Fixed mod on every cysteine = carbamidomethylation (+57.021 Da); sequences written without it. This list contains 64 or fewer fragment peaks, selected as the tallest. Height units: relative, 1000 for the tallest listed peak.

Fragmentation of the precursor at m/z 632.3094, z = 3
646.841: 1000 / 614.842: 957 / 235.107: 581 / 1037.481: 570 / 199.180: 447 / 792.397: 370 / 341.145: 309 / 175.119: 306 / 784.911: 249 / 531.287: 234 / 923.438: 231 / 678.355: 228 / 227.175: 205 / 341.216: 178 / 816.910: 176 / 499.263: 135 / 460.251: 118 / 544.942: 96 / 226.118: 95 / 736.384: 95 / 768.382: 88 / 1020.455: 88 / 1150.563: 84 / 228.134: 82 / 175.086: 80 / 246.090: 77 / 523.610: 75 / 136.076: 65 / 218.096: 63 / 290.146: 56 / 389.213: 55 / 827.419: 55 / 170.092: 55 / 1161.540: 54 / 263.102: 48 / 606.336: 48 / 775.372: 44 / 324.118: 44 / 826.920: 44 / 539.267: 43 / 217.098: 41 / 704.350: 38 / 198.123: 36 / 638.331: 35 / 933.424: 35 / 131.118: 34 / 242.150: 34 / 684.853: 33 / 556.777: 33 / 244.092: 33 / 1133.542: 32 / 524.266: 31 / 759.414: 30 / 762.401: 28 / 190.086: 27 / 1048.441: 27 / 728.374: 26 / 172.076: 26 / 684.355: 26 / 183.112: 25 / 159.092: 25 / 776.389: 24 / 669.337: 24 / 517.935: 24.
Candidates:
1. DFPQDPREQLYM[+15.9949]AIR, probable
Precursor neutral mass: 1893.906 Da
Order not fixed by the main ion series: D1-F2, P6-L10, Y11-I14
Peak annotations: 136.076 imm(Y) | 175.119 y1 | 235.107 a2 | 263.102 b2 | 341.145 internal-PQD | 544.942 y13^3+ | 614.842 y10-CH4SO^2+ | 638.331 y10-NH3^2+ | 646.841 y10^2+ | 669.337 y5 | 704.350 y11^2+ | 736.384 y12-CH4SO^2+ | 768.382 y12^2+ | 784.911 y13-CH4SO^2+ | 816.910 y13^2+
Probably mixed in: ILNMNFAAVDR (2+, m/z 632.33): 227.175 b2 | 290.146 y2 | 341.216 b3 | 389.213 y3 | 460.251 y4 | 531.287 y5 | 678.355 y6 | 792.397 y7 | 923.438 y8 | 1037.481 y9 | 1150.563 y10

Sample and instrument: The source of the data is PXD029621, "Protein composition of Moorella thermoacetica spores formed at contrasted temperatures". Organism: Moorella thermoacetica ATCC 39073. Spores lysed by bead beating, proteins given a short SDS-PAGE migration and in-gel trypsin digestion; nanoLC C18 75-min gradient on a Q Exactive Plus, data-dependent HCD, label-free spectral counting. Experimental condition: strain: ATCC 39073; material: spores; treatment: sporulation at 55 °C; medium: meat liver agar; extract: total spore protein extract. enzyme=trypsin. Note that the data were acquired on Exactive Plus with HCD fragmentation.